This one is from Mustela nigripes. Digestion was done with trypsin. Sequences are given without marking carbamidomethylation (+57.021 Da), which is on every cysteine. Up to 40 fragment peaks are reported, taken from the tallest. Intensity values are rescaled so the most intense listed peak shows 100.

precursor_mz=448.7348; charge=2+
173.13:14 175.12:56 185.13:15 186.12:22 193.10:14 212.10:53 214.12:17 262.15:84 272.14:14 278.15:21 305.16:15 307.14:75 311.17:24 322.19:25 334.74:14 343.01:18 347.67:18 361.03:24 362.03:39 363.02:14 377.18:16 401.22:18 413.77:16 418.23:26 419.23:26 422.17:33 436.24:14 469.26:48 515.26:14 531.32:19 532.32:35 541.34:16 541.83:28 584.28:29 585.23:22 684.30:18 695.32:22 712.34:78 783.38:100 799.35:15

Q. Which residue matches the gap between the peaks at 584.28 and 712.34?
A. Gap 128.06: glutamine (Q), residue mass 128.06.

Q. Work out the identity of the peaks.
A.
175.12	y1
322.19	y2
469.26	y3
584.28	y4
712.34	y5
783.38	y6
185.13	b2
305.16	y2-17
695.32	y5-17
347.67	y5-18(2+)

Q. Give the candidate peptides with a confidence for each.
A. IAQDFFR - 99%

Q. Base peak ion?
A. m/z 783.38 = y6; the last 6 residues (AQDFFR), charge 1+.

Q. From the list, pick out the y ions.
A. y1, y2, y3, y4, y5 and y6.

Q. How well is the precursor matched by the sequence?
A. Referenced to the computed m/z of 448.7349, the error is -0.2 ppm.